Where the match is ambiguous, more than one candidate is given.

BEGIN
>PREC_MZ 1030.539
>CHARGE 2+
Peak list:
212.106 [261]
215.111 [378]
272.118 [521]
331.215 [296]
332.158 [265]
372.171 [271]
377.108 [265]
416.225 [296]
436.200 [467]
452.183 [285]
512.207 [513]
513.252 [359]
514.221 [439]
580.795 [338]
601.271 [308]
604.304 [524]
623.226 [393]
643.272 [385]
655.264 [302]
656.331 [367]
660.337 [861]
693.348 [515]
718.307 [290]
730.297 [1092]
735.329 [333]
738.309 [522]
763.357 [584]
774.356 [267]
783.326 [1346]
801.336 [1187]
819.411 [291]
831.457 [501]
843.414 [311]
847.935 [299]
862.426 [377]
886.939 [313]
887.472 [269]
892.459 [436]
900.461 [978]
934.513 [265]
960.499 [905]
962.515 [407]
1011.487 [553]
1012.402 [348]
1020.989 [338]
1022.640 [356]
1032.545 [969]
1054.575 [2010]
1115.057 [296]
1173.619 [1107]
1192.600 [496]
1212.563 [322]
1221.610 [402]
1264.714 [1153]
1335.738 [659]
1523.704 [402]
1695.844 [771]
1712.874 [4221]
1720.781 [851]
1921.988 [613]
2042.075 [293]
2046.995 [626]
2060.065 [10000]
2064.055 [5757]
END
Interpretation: IFSPNTNINVELENVTQK
Chance of being right: 90%
Chemical formula: C90H146N24O31 | Bonds covered: 6 of 17 | Protein: Fibrous sheath-interacting protein 2 (Fsip2, A2ARZ3) | Residues: 4331-4348 | Protein's organism: Mus musculus | Order not fixed by the main ion series: I1-F2, P4-T6, N7-I8, N9-V10, L12-K18
Fragment ions: p = 2060.065 | y15 = 1712.874 | y10 = 1173.619 | y16^2 = 900.461 | y8 = 960.499 | b6 = 660.337 | y15-17 = 1695.844 | y7 = 831.457 | y15-18^2 = 847.935

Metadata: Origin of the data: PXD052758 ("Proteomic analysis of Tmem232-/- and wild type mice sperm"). Derived from Mus musculus. The sample: material: sperm from caudal epididymis; time: 8 weeks old; multiplexed genotypes: Tmem232 knockout and wild type. Peptides were generated by digestion with trypsin. The peptides were measured on timsTOF Pro. Fragments with a clear isotope pattern were recalculated as singly charged ions.